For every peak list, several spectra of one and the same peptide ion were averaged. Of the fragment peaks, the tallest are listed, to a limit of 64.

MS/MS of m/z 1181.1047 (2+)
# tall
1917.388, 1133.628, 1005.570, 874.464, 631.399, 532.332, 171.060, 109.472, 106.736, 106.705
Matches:
  (itraq8)-NLVC(cam)TLQPANEEQAAAAVSA (prob. 60%)
Fragment annotation:
ion	m/z
b(2)	532.332
b(3)	631.399
b(7)	1133.628
b(6)	1005.570
b(5)-H2O	874.464

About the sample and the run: Sample origin: Arabidopsis thaliana. Fragmentation = HCD.